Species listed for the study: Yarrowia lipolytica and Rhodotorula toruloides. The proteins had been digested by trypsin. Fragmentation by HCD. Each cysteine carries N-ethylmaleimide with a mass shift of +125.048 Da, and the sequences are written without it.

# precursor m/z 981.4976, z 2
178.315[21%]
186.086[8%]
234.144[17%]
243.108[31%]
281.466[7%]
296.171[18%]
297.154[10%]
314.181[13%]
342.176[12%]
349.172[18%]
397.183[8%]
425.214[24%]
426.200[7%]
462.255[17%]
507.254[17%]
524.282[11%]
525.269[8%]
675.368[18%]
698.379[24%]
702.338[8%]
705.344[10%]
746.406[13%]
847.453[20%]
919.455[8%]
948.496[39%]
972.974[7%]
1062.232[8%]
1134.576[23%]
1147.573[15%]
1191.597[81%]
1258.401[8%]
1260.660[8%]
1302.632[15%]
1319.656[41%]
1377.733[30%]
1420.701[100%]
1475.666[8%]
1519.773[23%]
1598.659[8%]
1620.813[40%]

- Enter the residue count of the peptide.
  19 amino acid residues.

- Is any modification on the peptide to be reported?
  No, there is none to report.

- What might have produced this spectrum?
  1) ANGVTVTQGWTTANVLDSK - near certain, 99%

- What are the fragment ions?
  y13 at 1420.701, y11 at 1191.597, y12 at 1319.656, y15 at 1620.813, y9 at 948.496, b3 at 243.108, b5-H2O at 425.214, y10 at 1134.576, y14 at 1519.773, y8 at 847.453, y3 at 349.172, y6 at 675.368, y2 at 234.144, y4 at 462.255, y12-NH3 at 1302.632, a4 at 314.181, y7 at 746.406, b4 at 342.176, b6-H2O at 524.282, b6-NH3 at 525.269, y13-NH3^2+ at 702.338, b2 at 186.086, b5-NH3 at 426.200

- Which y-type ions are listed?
  y2, y3, y4, y6, y7, y8, y9, y10, y11, y12, y13, y14 and y15.

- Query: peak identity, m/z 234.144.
  m/z 234.144, ion y2, the last 2 residues (SK), charge 1+.

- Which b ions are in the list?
  b2, b3 and b4.